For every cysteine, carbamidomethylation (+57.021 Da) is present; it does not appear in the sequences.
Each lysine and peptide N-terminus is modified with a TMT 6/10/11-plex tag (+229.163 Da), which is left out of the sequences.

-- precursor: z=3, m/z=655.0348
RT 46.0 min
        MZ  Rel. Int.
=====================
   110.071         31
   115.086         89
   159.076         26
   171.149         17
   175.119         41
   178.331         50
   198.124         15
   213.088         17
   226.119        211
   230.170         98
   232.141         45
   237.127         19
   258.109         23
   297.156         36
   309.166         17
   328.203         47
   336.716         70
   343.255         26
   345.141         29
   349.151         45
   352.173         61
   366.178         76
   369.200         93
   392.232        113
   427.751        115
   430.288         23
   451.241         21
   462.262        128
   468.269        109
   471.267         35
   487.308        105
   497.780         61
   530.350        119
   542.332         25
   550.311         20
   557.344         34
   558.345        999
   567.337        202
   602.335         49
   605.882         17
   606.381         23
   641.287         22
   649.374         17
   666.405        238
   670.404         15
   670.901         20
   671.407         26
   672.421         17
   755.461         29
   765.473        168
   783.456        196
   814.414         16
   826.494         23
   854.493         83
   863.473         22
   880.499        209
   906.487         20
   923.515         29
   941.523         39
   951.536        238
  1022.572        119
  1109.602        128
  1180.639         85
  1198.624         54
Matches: {"LSGAPQASAADVVVVHGR": 0.99}
Mods: only the fixed ones
Molecular formula: C82[13C]4H144N25[15N]O26
Monoisotopic mass: 1962.0850 Da
Error: -1.2 ppm
Intensity explained: 77%
Bond coverage: 16 of 17
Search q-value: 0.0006
Organism: Homo sapiens
Specificity: one end was not made by the enzyme
Peak annotations: 110.071 -> imm. H, 159.076 -> int AS, 175.119 -> y1, 198.124 -> int PQ-28, 226.119 -> int PQ, 230.170 -> tag ion, 232.141 -> y2, 258.109 -> int AAD, 297.156 -> int APQ, 343.255 -> b1, 345.141 -> int SAAD, 352.173 -> y3-17, 369.200 -> y3, 430.288 -> b2, 451.241 -> y4-17, 468.269 -> y4, 487.308 -> b3, 530.350 -> a4, 550.311 -> y5-17, 558.345 -> b4, 567.337 -> y5, 649.374 -> y6-17, 666.405 -> y6, 755.461 -> a6, 765.473 -> y7, 783.456 -> b6, 826.494 -> a7, 854.493 -> b7, 863.473 -> y8-17, 880.499 -> y8, 923.515 -> b8-18, 941.523 -> b8, 951.536 -> y9, 1022.572 -> y10, 1109.602 -> y11, 1180.639 -> y12, 1198.624 -> b11

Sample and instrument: In terms of species, the sample is from Homo sapiens. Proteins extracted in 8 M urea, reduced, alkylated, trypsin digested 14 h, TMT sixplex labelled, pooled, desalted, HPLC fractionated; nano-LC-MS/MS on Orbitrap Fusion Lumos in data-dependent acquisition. Sample conditions: material: cultured cells. The protease here was trypsin. Spectra were recorded on Orbitrap Fusion Lumos using HCD fragmentation.